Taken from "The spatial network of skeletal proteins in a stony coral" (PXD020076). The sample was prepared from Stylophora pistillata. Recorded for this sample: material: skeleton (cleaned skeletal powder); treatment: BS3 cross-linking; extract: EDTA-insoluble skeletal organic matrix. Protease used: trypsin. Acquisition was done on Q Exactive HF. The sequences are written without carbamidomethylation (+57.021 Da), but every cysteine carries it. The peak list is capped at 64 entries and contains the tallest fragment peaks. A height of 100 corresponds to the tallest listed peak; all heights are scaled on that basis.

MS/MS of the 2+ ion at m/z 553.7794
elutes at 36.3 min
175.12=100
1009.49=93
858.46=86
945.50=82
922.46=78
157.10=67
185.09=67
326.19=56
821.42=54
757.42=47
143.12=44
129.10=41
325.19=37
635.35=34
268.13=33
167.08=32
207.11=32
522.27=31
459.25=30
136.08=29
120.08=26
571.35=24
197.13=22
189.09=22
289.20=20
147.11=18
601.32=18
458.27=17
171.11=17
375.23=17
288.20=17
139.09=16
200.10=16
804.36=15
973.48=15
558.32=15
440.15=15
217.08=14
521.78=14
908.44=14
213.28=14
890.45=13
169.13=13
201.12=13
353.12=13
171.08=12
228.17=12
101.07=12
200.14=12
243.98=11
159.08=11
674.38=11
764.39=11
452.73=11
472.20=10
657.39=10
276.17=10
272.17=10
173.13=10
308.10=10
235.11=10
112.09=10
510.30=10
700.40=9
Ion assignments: 175.12 y1 +R | 276.17 y2 +T | 375.23 y3 +V | 522.27 y4 +M[+15.9949] | 635.35 y5 +I | 764.39 y6 +E | 821.42 y7 +G | 922.46 y8 +T | 1009.49 y9 +S | 185.09 b2 +PS | 472.20 b5 +TGE | 458.27 y4-64 | 571.35 y5-64 | 700.40 y6-64 | 757.42 y7-64 | 858.46 y8-64 | 452.73 y8-18(2+) | 945.50 y9-64 | 167.08 b2-18 | 268.13 b3-18 | 157.10 a2 | 521.78 prec-64(2+) | 112.09 immonium R-17
Leading candidate: PSTGEIM[+15.9949]VTR (99%)
Elemental formula: C45H79N13O17S
Calculated monoisotopic mass: 1105.5438 Da
Intensity explained: 55%
Stretches of unproven order: none